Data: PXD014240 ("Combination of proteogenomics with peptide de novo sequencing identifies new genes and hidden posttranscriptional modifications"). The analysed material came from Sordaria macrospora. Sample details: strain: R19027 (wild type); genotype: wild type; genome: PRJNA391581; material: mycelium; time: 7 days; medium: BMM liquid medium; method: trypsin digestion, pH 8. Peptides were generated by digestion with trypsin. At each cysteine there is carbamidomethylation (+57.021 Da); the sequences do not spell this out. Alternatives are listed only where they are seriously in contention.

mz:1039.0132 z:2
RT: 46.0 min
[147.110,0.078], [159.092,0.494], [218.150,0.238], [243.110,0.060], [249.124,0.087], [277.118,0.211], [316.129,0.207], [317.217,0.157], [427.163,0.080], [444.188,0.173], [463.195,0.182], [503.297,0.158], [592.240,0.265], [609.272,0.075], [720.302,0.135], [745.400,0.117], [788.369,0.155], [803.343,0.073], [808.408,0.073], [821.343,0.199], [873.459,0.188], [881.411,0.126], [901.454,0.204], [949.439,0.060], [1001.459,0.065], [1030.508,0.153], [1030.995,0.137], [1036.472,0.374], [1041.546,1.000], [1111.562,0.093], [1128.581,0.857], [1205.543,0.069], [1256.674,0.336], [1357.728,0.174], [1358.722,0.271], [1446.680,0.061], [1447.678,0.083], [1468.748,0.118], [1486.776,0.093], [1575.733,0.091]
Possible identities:
#1 FEWEQTKSPAGANQWVAK - secure
PTMs: none
Mass error: +2.6 ppm
Bond coverage: 13 of 17
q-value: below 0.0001
Observed mass: 2076.012 Da
Assigned peaks: y1 = 147.110, Imm-W = 159.092, y2 = 218.150, int NQ = 243.110, a2 = 249.124, b2 = 277.118, int EW = 316.129, y3 = 317.217, int WEQ = 444.188, b3 = 463.195, y4 = 503.297, b4 = 592.240, b5 = 720.302, y6 = 745.400, b6-18 = 803.343, b6 = 821.343, y8 = 873.459, b7 = 949.439, precursor-17(2+) = 1030.508, b8 = 1036.472, y10 = 1041.546, y11-17 = 1111.562, y11 = 1128.581, y12 = 1256.674, y13 = 1357.728, y13 M+1 = 1358.722, y14-17 = 1468.748